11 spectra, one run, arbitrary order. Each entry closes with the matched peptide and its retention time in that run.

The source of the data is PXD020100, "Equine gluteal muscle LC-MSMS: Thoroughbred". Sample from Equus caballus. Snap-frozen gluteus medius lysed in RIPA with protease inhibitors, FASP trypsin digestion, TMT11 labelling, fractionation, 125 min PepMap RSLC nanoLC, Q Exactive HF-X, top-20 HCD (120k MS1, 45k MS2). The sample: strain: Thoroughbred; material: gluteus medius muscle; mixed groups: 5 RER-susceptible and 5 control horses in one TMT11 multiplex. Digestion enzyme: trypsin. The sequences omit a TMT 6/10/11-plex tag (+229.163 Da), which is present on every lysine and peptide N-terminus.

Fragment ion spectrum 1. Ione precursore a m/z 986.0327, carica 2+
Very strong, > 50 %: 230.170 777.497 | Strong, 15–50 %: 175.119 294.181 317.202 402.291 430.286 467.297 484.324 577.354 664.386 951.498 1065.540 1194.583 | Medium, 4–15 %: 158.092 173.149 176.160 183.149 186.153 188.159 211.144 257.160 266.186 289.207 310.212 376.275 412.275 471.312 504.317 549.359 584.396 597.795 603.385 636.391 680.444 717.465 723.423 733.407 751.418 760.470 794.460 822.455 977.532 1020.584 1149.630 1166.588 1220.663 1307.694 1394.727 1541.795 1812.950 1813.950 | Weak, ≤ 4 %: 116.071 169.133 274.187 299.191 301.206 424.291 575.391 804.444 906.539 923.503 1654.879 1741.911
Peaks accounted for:
ion	m/z
y1 +R	175.119
y2 +V	274.187
y4 +PL	484.324
y6 +PV	680.444
y7 +P	777.497
y8 +E	906.539
y9 +N	1020.584
y10 +E	1149.630
y11 +A	1220.663
y12 +S	1307.694
y13 +S	1394.727
y14 +F	1541.795
y15 +L	1654.879
b1 +S	317.202
b2 +L	430.286
b3 +F	577.354
b4 +S	664.386
b5 +S	751.418
b6 +A	822.455
b7 +E	951.498
b8 +N	1065.540
b9 +E	1194.583
y1-NH3	158.092
y2-NH3	257.160
y4-NH3	467.297
y7-NH3	760.470
b2-H2O	412.275
b5-H2O	733.407
b6-H2O	804.444
a1	289.207
a2	402.291
a3	549.359
a4	636.391
a5	723.423
a6	794.460
a7	923.503
a9	1166.588
precursor-NH3²⁺	977.532
int(PL-CO)	183.149
int(PL)	211.144
int(PPV)	294.181
int(VPL)	310.212
int(PPVPL)	504.317
int(PPVPLV)	603.385
whole tag	230.170
Proposed peptide: SLFSSAENEPPVPLVR [0.99]
RT (min): 91.4

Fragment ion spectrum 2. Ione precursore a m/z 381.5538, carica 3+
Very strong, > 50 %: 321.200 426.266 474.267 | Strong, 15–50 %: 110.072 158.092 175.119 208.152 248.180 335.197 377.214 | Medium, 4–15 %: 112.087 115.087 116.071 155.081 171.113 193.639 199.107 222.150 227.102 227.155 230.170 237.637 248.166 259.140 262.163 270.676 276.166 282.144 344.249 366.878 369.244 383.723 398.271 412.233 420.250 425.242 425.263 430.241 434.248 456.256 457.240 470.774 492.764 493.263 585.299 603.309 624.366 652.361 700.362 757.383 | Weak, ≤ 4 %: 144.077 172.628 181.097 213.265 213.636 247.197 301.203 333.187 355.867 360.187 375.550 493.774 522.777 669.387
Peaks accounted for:
ion	m/z
y1 +R	175.119
y2 +T	276.166
y3 +T	377.214
y4 +P	474.267
y4²⁺	237.637
y5 +E	603.309
y6 +P	700.362
y7 +G	757.383
b1²⁺ +R	193.639
b2²⁺ +G	222.150
b3²⁺ +P	270.676
b4 +E	669.387
b4²⁺	335.197
b5²⁺ +P	383.723
b6²⁺ +T	434.248
y1-NH3	158.092
y2-NH3	259.140
y3-NH3	360.187
y4-H2O	456.256
y4-NH3	457.240
y5-H2O	585.299
b2-NH3	426.266
b2-NH3²⁺	213.636
b3-NH3²⁺	262.163
b4-NH3	652.361
b6-H2O²⁺	425.242
precursor-H2O³⁺	375.550
int(GP)	155.081
int(PT-CO)	171.113
int(PT-H2O)	181.097
int(PT)	199.107
int(PE)	227.102
immonium R-NH3	112.087
whole tag	230.170
Proposed peptide: RGPEPTTR [0.99]
RT (min): 17.5

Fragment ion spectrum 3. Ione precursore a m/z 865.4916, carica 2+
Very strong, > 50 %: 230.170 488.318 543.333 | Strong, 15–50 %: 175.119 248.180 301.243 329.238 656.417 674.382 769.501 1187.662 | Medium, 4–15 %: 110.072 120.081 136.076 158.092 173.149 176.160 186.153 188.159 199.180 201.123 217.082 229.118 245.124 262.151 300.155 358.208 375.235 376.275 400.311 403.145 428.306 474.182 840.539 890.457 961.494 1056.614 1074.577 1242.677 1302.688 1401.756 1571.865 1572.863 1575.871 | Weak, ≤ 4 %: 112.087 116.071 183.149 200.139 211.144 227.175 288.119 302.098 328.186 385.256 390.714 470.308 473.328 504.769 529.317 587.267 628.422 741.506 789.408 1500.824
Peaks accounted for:
ion	m/z
y1 +R	175.119
y2 +S	262.151
y3 +I	375.235
y4 +I	488.318
y6 +AD	674.382
y7 +D	789.408
y8 +T	890.457
y9 +A	961.494
y10 +L	1074.577
y11 +L	1187.662
y12 +D	1302.688
y13 +V	1401.756
b1 +V	329.238
b2 +V	428.306
b3 +D	543.333
b4 +L	656.417
b5 +L	769.501
b6 +A	840.539
b8 +TD	1056.614
b10 +AD	1242.677
y1-NH3	158.092
y2-NH3	245.124
y3-NH3	358.208
y4-H2O	470.308
a1	301.243
a2	400.311
a4	628.422
a5	741.506
int(LL-CO)	199.180
int(IS)	201.123
int(TD)	217.082
int(LL)	227.175
int(DL)	229.118
int(ATD)	288.119
int(ADI)	300.155
int(DAD)	302.098
int(VDL)	328.186
int(TDAD)	403.145
immonium R-NH3	112.087
whole tag	230.170
Proposed peptide: VVDLLATDADIISR [0.99]
RT (min): 106.6

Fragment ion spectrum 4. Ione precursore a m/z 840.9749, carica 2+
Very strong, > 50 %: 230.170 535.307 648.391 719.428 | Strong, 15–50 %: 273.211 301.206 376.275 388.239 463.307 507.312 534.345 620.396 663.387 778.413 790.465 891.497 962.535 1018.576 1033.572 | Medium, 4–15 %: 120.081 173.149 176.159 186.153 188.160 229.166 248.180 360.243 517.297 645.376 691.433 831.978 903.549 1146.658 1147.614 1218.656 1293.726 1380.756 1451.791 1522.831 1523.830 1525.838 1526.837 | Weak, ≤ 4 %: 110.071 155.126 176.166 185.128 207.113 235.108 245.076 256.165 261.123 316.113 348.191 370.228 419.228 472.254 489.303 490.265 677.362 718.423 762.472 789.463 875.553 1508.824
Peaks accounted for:
ion	m/z
y1 +K	376.275
y2 +S	463.307
y3 +A	534.345
y4 +E	663.387
y5 +D	778.413
y6 +I	891.497
y7 +A	962.535
y8 +A	1033.572
y9 +L	1146.658
y10 +F	1293.726
y11 +S	1380.756
b1 +A	301.206
b2 +S	388.239
b3 +F	535.307
b4 +L	648.391
b5 +A	719.428
b6 +A	790.465
b7 +I	903.549
b8 +D	1018.576
b9 +E	1147.614
b10 +A	1218.656
y4-H2O	645.376
b2-H2O	370.228
a1	273.211
a2	360.243
a3	507.312
a4	620.396
a5	691.433
a6	762.472
a7	875.553
precursor-H2O²⁺	831.978
int(LA)	185.128
int(SF-CO)	207.113
int(SF)	235.108
int(DE)	245.076
int(LAA)	256.165
int(DEA)	316.113
int(SFL)	348.191
int(SFLA)	419.228
immonium F	120.081
whole tag	230.170
Proposed peptide: ASFLAAIDEASK [0.99]
RT (min): 93.0

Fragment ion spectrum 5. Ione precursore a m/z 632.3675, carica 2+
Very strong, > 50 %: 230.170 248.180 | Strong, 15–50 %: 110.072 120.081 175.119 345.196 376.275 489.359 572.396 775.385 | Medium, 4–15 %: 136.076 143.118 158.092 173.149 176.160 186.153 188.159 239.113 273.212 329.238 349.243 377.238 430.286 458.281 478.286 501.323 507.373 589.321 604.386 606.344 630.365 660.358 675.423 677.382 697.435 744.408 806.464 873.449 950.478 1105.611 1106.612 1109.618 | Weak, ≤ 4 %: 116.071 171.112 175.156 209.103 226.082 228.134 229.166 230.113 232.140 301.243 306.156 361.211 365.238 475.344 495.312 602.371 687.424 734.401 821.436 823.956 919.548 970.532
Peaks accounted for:
ion	m/z
y1 +K	376.275
y2 +L	489.359
y3 +D	604.386
y4 +A	675.423
y5 +M	806.464
y6 +L	919.548
b1 +D	345.196
b2 +L	458.281
b3 +M	589.321
b4 +A	660.358
b5 +D	775.385
a2	430.286
whole tag	230.170
Proposed peptide: DLMADLK [0.99]
RT (min): 79.6

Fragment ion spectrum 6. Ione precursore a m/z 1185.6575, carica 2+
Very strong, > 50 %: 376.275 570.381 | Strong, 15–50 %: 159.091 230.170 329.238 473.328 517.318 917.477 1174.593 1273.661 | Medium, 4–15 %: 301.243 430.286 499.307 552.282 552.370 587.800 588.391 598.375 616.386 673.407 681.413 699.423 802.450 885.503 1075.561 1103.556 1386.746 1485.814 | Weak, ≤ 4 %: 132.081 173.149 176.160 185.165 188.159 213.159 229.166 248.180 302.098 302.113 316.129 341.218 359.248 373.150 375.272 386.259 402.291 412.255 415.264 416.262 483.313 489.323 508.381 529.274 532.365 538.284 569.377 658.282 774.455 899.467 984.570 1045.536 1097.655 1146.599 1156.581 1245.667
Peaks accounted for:
ion	m/z
y1 +K	376.275
y2 +P	473.328
y3 +P	570.381
y4 +E	699.423
y5 +W	885.503
y6 +V	984.570
y7 +L	1097.655
b1 +V	329.238
b2 +T	430.286
b3 +S	517.318
b4 +V	616.386
b5 +G	673.407
b6 +E	802.450
b7 +D	917.477
b8 +W	1103.556
b9 +A	1174.593
b10 +V	1273.661
b11 +L	1386.746
b12 +V	1485.814
y1-NH3	359.248
y3-H2O	552.370
y4-H2O	681.413
b3-H2O	499.307
b4-H2O	598.375
b7-H2O	899.467
b9-H2O	1156.581
a1	301.243
a2	402.291
a3	489.323
a4	588.391
a6	774.455
a8	1075.561
a9	1146.599
a10	1245.667
int(VL-CO)	185.165
int(VL)	213.159
int(GED)	302.098
int(DW)	302.113
int(WE)	316.129
int(DWA)	373.150
immonium W	159.091
whole tag	230.170
Proposed peptide: VTSVGEDWAVLVWEPPK [0.99]
RT (min): 118.9

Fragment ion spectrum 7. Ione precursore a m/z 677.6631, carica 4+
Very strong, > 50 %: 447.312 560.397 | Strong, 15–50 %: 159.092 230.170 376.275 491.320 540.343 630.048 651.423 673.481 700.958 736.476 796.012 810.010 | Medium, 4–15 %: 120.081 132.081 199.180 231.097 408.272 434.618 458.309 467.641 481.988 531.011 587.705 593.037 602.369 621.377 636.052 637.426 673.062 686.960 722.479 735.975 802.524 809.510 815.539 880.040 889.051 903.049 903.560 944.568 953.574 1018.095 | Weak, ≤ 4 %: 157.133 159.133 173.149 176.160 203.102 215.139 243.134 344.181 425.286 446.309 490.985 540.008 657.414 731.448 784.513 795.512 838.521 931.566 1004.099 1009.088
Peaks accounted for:
ion	m/z
y1 +K	376.275
y2 +A	447.312
y3 +L	560.397
y4 +L	673.481
y5 +E	802.524
b3 +LKD	815.539
b3²⁺	408.272
b5²⁺ +KE	651.423
b5³⁺	434.618
b6²⁺ +V	700.958
b6³⁺	467.641
b7²⁺ +A	736.476
b7³⁺	491.320
b8²⁺ +F	810.010
b8³⁺	540.343
b9²⁺ +W	903.049
b9³⁺	602.369
b10²⁺ +T	953.574
b10³⁺	636.052
b11²⁺ +E	1018.095
y5-H2O	784.513
b10-H2O²⁺	944.568
b11-H2O²⁺	1009.088
int(TE-CO)	203.102
int(EL-CO)	215.139
int(TE)	231.097
int(EL)	243.134
int(TEL)	344.181
int(KEVA)	657.414
immonium F	120.081
immonium W	159.092
whole tag	230.170
Proposed peptide: LKDKEVAFWTELLAK [0.99]
RT (min): 103.6

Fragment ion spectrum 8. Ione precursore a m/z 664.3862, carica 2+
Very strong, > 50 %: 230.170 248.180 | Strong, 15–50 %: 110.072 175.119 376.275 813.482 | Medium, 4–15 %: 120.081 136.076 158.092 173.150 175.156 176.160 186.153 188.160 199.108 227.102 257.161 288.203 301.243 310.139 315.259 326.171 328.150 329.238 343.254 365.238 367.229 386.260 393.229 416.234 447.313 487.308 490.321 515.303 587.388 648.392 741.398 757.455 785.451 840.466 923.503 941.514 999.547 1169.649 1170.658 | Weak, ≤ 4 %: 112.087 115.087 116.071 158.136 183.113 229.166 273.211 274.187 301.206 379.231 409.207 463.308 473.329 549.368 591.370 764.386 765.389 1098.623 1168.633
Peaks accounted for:
ion	m/z
y1 +R	175.119
y2 +V	274.187
y5 +VTI	587.388
y7 +PE	813.482
y9 +GE	999.547
b1 +V	329.238
b2 +G	386.260
b3 +E	515.303
b5 +PE	741.398
b6 +V	840.466
b7 +T	941.514
y1-NH3	158.092
y2-NH3	257.161
b7-H2O	923.503
a1	301.243
a3	487.308
int(PEV)	326.171
immonium R-NH3	112.087
whole tag	230.170
Proposed peptide: VGEPEVTIVR [0.99]
RT (min): 64.0

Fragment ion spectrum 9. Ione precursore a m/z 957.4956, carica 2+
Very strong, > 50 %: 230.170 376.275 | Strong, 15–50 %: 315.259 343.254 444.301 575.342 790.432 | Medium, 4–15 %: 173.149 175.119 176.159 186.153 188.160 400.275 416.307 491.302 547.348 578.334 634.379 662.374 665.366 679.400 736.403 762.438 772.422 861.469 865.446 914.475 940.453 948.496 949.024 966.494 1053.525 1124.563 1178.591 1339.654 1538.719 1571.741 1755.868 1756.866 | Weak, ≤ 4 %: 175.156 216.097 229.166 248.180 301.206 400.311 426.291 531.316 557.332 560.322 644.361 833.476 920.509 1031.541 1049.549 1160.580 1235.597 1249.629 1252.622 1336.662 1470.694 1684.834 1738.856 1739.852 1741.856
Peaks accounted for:
ion	m/z
y1 +K	376.275
y2 +D	491.302
y3 +S	578.334
y4 +S	665.366
y5 +A	736.403
y6 +E	865.446
y7 +T	966.494
y8 +S	1053.525
y9 +A	1124.563
y10 +Q	1252.622
y11 +S	1339.654
y12 +M	1470.694
y13 +T	1571.741
b1 +L	343.254
b2 +T	444.301
b3 +M	575.342
b4 +S	662.374
b5 +Q	790.432
b6 +A	861.469
b7 +S	948.496
b8 +T	1049.549
b9 +E	1178.591
b10 +A	1249.629
b11 +S	1336.662
b13 +SD	1538.719
y3-H2O	560.322
y10-NH3	1235.597
b2-H2O	426.291
b3-H2O	557.332
b4-H2O	644.361
b5-H2O	772.422
b8-H2O	1031.541
b9-H2O	1160.580
a1	315.259
a2	416.307
a3	547.348
a4	634.379
a5	762.438
a6	833.476
a7	920.509
int(SQ)	216.097
whole tag	230.170
Proposed peptide: LTMSQASTEASSDK [0.99]
RT (min): 58.1

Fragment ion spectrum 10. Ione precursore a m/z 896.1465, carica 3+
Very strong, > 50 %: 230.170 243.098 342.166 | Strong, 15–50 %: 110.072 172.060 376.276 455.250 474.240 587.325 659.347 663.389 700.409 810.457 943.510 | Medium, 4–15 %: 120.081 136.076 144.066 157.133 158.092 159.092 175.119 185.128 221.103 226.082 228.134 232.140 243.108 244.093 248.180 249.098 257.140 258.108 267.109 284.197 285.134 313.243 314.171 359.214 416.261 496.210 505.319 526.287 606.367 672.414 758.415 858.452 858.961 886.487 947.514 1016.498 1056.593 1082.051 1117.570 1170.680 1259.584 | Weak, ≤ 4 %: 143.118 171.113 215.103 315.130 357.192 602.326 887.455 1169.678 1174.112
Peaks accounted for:
ion	m/z
y1 +K	376.276
y2 +E	505.319
y3 +T	606.367
y4 +G	663.389
y5 +F	810.457
y6 +H	947.514
b1 +E	359.214
b2 +D	474.240
b3 +L	587.325
b4 +I	700.409
b5 +W	886.487
b6 +G	943.510
b7 +L	1056.593
b8 +L	1169.678
a4	672.414
int(GLL)	284.197
int(IWG)	357.192
immonium H	110.072
immonium F	120.081
immonium W	159.092
whole tag	230.170
b8 13C	1170.680
Proposed peptide: EDLIWGLLNQAQEHFGTEK [0.99]
RT (min): 119.3

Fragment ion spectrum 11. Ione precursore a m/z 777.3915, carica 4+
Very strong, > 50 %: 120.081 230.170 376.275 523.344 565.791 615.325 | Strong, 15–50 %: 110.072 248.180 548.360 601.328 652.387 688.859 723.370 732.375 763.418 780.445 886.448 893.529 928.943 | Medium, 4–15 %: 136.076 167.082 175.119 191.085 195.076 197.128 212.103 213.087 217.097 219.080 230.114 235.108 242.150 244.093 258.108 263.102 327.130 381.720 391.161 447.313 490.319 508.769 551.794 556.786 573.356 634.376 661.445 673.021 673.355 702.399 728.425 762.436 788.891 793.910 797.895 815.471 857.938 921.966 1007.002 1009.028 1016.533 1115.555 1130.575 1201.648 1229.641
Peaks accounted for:
ion	m/z
y1 +K	376.275
y2 +F	523.344
y3 +E	652.387
y4 +Q	780.445
y5 +I	893.529
b5	728.425
b9	1016.533
b9²⁺	508.769
b10 +N	1130.575
b10²⁺	565.791
b11 +V	1229.641
b11²⁺	615.325
b12²⁺ +F	688.859
b13²⁺ +S	732.375
b14²⁺ +M	797.895
b16²⁺ +FD	928.943
y3-H2O	634.376
y4-H2O	762.436
y4-NH3	763.418
y4-H2O²⁺	381.720
b10-H2O²⁺	556.786
b13-H2O²⁺	723.370
b14-H2O²⁺	788.891
a11	1201.648
int(SM-CO)	191.085
int(QT-H2O)	212.103
int(FS-H2O)	217.097
int(SM)	219.080
int(QT)	230.114
int(FS)	235.108
int(QI)	242.150
int(DQ)	244.093
int(QE)	258.108
int(FD)	263.102
int(FDQ)	391.161
immonium F	120.081
whole tag	230.170
Proposed peptide: RAAAEGGSSNVFSMFDQTQIQEFK [0.99]
RT (min): 93.2